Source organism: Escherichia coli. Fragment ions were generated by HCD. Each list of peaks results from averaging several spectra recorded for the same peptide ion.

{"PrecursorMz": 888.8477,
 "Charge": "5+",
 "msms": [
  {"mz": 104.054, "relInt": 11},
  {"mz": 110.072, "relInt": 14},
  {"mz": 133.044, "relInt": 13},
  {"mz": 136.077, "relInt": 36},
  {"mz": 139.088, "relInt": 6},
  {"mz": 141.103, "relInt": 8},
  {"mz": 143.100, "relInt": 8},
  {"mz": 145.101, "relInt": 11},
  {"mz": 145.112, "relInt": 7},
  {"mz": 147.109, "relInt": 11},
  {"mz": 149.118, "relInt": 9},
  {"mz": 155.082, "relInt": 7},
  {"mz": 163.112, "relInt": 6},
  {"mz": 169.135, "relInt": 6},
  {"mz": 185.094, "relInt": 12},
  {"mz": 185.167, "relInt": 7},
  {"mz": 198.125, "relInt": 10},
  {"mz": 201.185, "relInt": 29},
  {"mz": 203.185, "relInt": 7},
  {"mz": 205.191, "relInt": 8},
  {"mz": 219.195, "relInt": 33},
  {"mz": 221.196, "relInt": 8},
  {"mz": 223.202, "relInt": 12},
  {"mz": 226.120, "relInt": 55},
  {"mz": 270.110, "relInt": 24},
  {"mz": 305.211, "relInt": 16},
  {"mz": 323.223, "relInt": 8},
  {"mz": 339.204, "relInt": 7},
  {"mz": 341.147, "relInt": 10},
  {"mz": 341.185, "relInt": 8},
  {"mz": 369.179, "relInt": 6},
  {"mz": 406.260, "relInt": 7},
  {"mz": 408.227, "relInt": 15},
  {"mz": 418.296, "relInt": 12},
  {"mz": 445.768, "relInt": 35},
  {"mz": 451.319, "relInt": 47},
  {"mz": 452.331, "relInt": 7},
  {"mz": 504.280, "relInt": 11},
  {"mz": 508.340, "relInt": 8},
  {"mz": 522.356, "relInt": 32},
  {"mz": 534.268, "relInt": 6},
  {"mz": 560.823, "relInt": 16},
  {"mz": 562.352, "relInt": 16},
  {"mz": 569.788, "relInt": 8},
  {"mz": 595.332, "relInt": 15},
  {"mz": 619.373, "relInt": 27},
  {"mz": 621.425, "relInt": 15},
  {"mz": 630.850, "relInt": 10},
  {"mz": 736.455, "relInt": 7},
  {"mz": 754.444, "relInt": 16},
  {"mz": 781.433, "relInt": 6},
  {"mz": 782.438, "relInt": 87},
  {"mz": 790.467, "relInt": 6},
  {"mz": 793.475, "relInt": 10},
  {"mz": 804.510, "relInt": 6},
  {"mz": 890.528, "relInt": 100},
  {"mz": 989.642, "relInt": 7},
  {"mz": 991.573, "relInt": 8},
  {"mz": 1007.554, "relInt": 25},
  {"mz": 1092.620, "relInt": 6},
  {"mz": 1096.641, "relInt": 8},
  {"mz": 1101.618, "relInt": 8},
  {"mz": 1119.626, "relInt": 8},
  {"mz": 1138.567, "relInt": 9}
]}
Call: [iTRAQ8plex]-TGVGYPQLSAVIEC[Carbamidomethyl]ADAAHGLGGMIVSDGGC[Carbamidomethyl]TTPGDVAK[iTRAQ8plex]
Assignment confidence: 0.90
Modifications: an iTRAQ 8-plex tag on the N-terminus, carbamidomethylation on C14, carbamidomethylation on C31 and an iTRAQ 8-plex tag on K39
Calculated monoisotopic mass: 4439.2021 Da
Explained intensity: 62%
Cleavages seen: 13 of 38
Source protein: GMP reductase (guaC, P60560)
Position in protein: 192-230
Peak labels:
ion	m/z
M immonium	104.054
H immonium	110.072
C(cam) immonium	133.044
Y immonium	136.077
int. PG	155.082
int. PQ-CO	198.125
int. PQ	226.120
int. PGD	270.110
whole tag	305.211
int. PQL	339.204
int. PGDV	369.179
b1+	406.260
y6++	445.768
y1+	451.319
y2+	522.356
b3+	562.352
b4+	619.373
y3+	621.425
y4+	736.455
a5+	754.444
b5+	782.438
y5+	793.475
y6+	890.528
y7+	991.573
b7+	1007.554
y8+	1092.620